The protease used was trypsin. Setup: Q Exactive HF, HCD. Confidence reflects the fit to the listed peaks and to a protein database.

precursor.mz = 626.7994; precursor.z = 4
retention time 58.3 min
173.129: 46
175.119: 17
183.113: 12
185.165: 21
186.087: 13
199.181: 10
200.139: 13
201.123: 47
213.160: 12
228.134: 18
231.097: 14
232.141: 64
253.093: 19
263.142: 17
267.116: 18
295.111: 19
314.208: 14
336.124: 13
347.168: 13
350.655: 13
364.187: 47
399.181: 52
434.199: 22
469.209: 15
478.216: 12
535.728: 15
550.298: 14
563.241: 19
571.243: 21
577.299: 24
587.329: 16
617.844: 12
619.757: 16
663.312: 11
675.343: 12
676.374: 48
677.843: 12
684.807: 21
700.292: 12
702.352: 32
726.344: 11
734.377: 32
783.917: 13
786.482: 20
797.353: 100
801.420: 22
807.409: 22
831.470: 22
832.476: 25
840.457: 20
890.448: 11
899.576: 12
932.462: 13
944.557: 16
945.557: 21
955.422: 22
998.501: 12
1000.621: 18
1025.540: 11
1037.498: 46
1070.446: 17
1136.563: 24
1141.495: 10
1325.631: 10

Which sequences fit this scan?
1) KDGYLVMTEVLNADGTPHESN(+0.98)GR | 99%

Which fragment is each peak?
y1+ 175.119; LV-CO internal 185.165; NA internal 186.087; LN-CO internal 200.139; LV internal 213.160; LN internal 228.134; TE internal 231.097; y2+ 232.141; y3+ 347.168; y6++ 350.655; y7++ 399.181; y4+ 434.199; y9-H2O++ 469.209; y9++ 478.216; y10++ 535.728; y5+ 563.241; y11++ 571.243; b5+ 577.299; y12-NH3++ 619.757; b6+ 676.374; y13++ 684.807; y6+ 700.292; y7+ 797.353; b7+ 807.409; b8-H2O+ 890.448; y9+ 955.422; b9+ 1037.498; y10+ 1070.446; b10+ 1136.563; y11+ 1141.495